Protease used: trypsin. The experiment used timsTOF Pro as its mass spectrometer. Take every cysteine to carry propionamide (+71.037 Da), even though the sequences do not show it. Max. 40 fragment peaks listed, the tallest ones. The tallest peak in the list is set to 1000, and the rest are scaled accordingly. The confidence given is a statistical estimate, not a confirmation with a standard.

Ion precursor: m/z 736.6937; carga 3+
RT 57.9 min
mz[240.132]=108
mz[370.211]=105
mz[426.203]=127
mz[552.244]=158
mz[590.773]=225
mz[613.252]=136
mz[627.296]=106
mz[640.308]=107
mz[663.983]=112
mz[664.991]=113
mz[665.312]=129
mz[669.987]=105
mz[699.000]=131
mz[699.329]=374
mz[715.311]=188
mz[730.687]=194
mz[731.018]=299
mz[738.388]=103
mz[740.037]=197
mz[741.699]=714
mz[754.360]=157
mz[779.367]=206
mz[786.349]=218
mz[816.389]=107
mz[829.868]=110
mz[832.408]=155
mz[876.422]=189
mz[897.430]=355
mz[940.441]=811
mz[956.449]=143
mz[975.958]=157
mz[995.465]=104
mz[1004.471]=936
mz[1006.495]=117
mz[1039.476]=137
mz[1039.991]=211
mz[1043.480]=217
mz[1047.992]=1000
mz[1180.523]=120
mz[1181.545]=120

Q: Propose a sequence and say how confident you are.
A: ISGASEK[+27.9949]DIVHSGLAYTM[+15.9949]ER
P(correct): 85%

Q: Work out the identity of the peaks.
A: 240.132 b3-H2O, 552.244 y4, 590.773 y10++, 640.308 y11++, 669.987 y18+++, 699.000 y19+++, 715.311 y5, 730.687 prec-H2O+++, 731.018 prec-NH3+++, 738.388 b15-H2O++, 754.360 y13++, 786.349 y6, 832.408 y14++, 940.441 y16++, 956.449 y8, 975.958 y17++, 995.465 y18-H2O++, 1004.471 y18++, 1039.476 y19-NH3++, 1043.480 y9, 1047.992 y19++, 1180.523 y10